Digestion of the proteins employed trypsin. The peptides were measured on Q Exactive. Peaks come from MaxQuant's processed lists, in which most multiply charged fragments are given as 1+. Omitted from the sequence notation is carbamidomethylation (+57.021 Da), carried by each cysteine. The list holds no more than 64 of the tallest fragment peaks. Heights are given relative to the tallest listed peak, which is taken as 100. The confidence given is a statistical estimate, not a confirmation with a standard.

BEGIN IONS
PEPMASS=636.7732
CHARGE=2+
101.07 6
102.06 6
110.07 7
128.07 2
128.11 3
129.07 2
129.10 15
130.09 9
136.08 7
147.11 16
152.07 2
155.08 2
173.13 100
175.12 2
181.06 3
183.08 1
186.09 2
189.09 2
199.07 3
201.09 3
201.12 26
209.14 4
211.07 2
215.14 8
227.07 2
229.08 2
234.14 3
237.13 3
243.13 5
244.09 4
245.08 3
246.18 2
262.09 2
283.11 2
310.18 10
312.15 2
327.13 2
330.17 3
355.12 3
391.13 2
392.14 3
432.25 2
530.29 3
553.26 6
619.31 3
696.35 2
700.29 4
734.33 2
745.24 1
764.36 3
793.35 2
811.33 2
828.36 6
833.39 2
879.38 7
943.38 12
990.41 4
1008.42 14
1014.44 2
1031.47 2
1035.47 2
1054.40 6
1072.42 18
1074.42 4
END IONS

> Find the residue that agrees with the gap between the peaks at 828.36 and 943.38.
Gap of 115.02 observed, consistent with residue mass 115.03 for aspartate (D).

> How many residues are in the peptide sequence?
A total of 10 residues.

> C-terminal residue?
K (lysine).

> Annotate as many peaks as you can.
- 173.13: a2
- 201.12: b2
- 1072.42: y8
- 147.11: y1
- 129.10: y1-H2O
- 1008.42: y8-CH4SO
- 943.38: y7
- 310.18: y2
- 130.09: y1-NH3
- 215.14: LE-CO internal
- 136.08: immonium Y
- 879.38: y7-CH4SO
- 553.26: y4
- 101.07: immonium Q
- 102.06: immonium E
- 828.36: y6
- 243.13: LE internal
- 244.09: DQ internal
- 700.29: y5
- 764.36: y6-CH4SO
- 245.08: ED internal
- 330.17: b3
- 262.09: M(+15.99)N internal
- 391.13: DQM(+15.99) internal
- 227.07: ED-H2O internal
- 811.33: y6-NH3
- 312.15: b3-H2O

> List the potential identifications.
SLEDQM(+15.99)NEYK, 99%

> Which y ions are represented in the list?
y1, y2, y4, y5, y6, y7 and y8.

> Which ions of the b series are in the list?
b2 and b3.

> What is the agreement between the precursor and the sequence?
Theoretical m/z 636.7743; mass error -1.7 ppm.

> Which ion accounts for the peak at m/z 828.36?
The ion observed at m/z 828.36 is y6. It represents the last 6 residues (QMNEYK), charge 1+.